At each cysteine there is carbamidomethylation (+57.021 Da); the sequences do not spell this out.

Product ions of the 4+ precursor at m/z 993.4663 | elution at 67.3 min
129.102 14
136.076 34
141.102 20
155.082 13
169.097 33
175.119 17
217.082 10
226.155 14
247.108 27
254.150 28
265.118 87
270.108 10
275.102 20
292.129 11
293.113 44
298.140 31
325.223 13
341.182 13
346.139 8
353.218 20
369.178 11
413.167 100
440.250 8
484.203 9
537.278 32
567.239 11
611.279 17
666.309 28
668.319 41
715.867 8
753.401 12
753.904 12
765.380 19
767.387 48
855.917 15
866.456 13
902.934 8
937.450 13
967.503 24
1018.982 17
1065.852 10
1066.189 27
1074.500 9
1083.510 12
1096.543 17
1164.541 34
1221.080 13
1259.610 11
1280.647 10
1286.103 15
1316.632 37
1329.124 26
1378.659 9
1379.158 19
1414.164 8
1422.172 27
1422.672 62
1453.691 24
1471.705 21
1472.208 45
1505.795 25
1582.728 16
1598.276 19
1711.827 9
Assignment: EYAPAEDPGVVSVSEIYQYYKEHGYETVVMGASFR
Confidence: 99%
PTMs: none
Theoretical neutral mass: 3969.8407 Da
Matched intensity: 81%
Cleavages seen: 22 of 34
Source protein: Transaldolase B (talB, P0A871)
Protein positions: 194-228
Taxon: Escherichia coli
Residues whose order the peaks leave open: E1-Y2, A3-D7, P8-V10, S14-E15, Y17-Q18, G31-F34
Peak assignments:
175.119 y1 +R
537.278 y5
668.319 y6 +M
767.387 y7 +V
866.456 y8 +V
967.503 y9 +T
1096.543 y10 +E
1259.610 y11 +Y
1316.632 y12 +G
1453.691 y13 +H
1582.728 y14 +E
855.917 y15(2+) +K
937.450 y16(2+) +Y
1018.982 y17(2+) +Y
1164.541 y19(2+) +YQ
1221.080 y20(2+) +I
1329.124 y22(2+) +SE
1378.659 y23(2+) +V
1422.172 y24(2+) +S
1471.705 y25(2+) +V
1598.276 y28(2+) +PGV
1065.852 y28(3+)
293.113 b2 +EY
1074.500 y18-NH3(2+)
275.102 b2-H2O
346.139 b3-H2O
265.118 a2
141.102 internal-AP-CO
155.082 internal-PG
169.097 internal-AP
217.082 internal-SE
254.150 internal-PGV
270.108 internal-DPG
292.129 internal-YQ
298.140 internal-PAE
353.218 internal-PGVV
369.178 internal-APAE
413.167 internal-PAED
440.250 internal-PGVVS
567.239 internal-PAEDPG
136.076 imm Y
1066.189 y28(3+) iso1
1379.158 y23(2+) iso1
1422.672 y24(2+) iso1
1472.208 y25(2+) iso1

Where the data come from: Organism of origin: Escherichia coli. Sample details: run type: fraction series; strain: K12; material: cells; treatment: photo-leucine labelling and in-cell UV crosslinking; dose: 0.75 mM photo-leucine; time: 22 h growth; medium: M9 minimal medium with 0.2% glucose; extract: membrane fraction, crosslinked peptides enriched by SCX and SEC; fraction: SCX18_SEC6. Digestion was done with trypsin. Instrument used: Orbitrap Fusion Lumos.